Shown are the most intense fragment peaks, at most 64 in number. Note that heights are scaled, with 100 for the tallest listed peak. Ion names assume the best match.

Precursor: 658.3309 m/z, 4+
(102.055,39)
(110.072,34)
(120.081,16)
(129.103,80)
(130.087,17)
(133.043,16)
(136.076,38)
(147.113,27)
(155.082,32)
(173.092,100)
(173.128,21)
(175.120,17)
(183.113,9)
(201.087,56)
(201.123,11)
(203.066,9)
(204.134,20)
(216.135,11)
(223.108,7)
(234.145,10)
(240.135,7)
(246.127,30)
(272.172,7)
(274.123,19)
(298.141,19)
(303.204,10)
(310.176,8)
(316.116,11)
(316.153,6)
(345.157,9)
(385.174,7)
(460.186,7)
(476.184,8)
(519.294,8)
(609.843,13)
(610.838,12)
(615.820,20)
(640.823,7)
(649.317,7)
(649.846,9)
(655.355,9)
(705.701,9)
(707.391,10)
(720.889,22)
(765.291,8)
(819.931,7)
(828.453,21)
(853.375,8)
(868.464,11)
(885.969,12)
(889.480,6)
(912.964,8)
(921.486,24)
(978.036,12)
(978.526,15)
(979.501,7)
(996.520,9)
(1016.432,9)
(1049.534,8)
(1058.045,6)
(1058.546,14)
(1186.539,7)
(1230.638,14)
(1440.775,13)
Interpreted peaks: y1 147.11; y2 204.13; y3 303.20; y6 655.36; y8 868.46; y9 996.52; y11 1230.64; y11++ 615.82; y13 1440.78; y13++ 720.89; y15++ 828.45; y16++ 885.97; y17++ 921.49; y18++ 978.04; y19++ 1058.05; y19+++ 705.70; b2 201.09; b3 316.12; y1-H2O 129.10; y1-NH3 130.09; y9-H2O 978.53; y9-NH3 979.50; y15-NH3++ 819.93; y17-NH3++ 912.96; y19-NH3++ 1049.53; a2 173.09; int. SI-CO 173.13; int. SI-H2O 183.11; int. SI 201.12; int. DS 203.07; int. SK 216.14; int. IC[+57.0215]-CO 246.13; int. IC[+57.0215] 274.12; int. DSI-H2O 298.14; int. DSI 316.15; int. C[+57.0215]LA 345.16; int. C[+57.0215]LAD 460.19; int. DSIC[+57.0215] 476.18; imm E 102.06; imm H 110.07; imm C(cam) 133.04; y19++ isotope 1058.55
Candidate peptides:
1. AEDSIC[+57.0215]LADSKPLPHQNVTNHVGK (99%)
Modified residues: carbamidomethylation on C6; Elemental formula: C111H180N34O38S; Theoretical neutral mass: 2629.2918 Da; Precursor mass error: +1.0 ppm; Bond coverage: 15 of 23; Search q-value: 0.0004; Measured neutral mass: 2629.294 Da; Residues whose order the peaks leave open: A1-E2, S4-I5, S10-K11, P12-L13, P14-H15, N17-V18, T19-H21

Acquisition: The sample was obtained from Homo sapiens. The sample: strain: VCaP; material: prostate cancer cell line. Digest: trypsin. How were the spectra acquired? On Q Exactive Plus, using HCD.